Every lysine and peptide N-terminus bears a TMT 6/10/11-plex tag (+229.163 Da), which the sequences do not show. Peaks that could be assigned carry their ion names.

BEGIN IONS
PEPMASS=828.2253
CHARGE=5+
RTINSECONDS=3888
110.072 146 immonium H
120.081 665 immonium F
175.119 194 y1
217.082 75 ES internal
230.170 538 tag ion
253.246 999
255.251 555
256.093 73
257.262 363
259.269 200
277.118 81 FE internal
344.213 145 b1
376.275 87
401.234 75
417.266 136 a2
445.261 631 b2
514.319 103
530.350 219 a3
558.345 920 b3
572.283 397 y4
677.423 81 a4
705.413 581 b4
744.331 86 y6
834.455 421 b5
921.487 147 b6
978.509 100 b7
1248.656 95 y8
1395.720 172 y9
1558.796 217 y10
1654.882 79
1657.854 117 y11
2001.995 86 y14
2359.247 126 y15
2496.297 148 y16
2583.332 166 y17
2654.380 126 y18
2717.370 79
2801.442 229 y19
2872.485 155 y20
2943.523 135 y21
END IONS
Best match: NTIFESGTDAAFASHKTNEVYFFKGDYYAR
Confidence: confident
Modified residues: only the fixed ones | Elemental formula: C182[13C]12H281N42[15N]3O55 | Calculated monoisotopic mass: 4136.0888 Da | Precursor mass error: +0.3 ppm | Explained intensity: 74% | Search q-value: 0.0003 | Observed mass: 4136.090 Da

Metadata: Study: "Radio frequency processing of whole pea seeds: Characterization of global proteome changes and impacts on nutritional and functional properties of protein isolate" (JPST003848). Species sampled: Lathyrus oleraceus subsp. oleraceus. Conditions of this sample: material: seed protein isolate. The peptides result from digestion with trypsin. Recorded on Q Exactive.